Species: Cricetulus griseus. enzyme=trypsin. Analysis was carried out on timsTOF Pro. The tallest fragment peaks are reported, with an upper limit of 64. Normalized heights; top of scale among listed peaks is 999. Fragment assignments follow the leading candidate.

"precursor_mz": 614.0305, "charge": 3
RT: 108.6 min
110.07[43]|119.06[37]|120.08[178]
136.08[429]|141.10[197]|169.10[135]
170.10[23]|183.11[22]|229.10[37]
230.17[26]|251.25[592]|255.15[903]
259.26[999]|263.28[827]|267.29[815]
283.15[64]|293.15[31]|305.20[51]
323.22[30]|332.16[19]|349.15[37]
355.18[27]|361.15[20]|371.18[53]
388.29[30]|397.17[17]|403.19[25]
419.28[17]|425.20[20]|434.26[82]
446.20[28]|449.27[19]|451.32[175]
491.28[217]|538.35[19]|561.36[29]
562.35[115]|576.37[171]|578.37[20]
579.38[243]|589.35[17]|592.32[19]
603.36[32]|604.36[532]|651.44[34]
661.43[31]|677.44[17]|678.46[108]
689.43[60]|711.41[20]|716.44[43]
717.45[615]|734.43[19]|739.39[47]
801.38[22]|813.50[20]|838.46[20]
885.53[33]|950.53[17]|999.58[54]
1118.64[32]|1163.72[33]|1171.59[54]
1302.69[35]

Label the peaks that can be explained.
y1 451.32
y2 579.38
y3 678.46
b1 434.26
b2 491.28
b3 604.36
b4 717.45
b6 885.53
b7 999.58
y2-H2O 561.36
y2-NH3 562.35
a3 576.37
internal PANY 446.20
immonium Y 136.08

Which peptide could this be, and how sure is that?
[+304.2071]-EGIIPANYVQK[+304.2071]
ID confidence: almost certain
Other contenders: nothing close